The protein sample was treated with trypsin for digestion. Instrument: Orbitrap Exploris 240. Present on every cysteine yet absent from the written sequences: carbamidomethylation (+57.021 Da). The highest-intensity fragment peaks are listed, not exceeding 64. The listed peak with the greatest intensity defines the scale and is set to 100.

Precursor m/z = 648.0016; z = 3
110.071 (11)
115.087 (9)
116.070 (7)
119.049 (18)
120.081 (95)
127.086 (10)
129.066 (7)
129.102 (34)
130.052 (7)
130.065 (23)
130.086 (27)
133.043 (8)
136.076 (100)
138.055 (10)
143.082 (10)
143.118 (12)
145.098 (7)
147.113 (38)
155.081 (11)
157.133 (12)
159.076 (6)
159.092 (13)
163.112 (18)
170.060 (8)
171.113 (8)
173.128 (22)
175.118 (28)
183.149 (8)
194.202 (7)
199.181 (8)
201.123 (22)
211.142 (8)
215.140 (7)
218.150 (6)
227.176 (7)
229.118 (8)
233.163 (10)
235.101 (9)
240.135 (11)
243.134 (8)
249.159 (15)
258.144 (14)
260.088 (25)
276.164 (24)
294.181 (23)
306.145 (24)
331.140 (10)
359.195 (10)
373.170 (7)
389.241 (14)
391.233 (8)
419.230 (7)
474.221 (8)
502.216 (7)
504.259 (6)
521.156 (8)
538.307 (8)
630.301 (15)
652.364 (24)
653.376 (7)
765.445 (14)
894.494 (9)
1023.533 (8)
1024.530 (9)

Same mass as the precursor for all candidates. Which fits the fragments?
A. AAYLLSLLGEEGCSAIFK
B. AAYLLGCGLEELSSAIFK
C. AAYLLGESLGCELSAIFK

Choose B, AAYLLGCGLEELSSAIFK. In terms of matched b and y ions, the counts are 5 for A, 9 for B and 6 for C.

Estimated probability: 99%
Matched peaks: {"a2": 115.09, "Imm-F": 120.08, "y1-H2O": 129.10, "y1-NH3": 130.09, "Imm-C(cam)": 133.04, "Imm-Y": 136.08, "b2": 143.08, "y1": 147.11, "y2": 294.18, "b3": 306.15, "int. LSSA": 359.20, "a4": 391.23, "b4": 419.23, "y6": 652.36, "y7": 765.45, "y8": 894.49, "y9": 1023.53, "y9 isotope": 1024.53}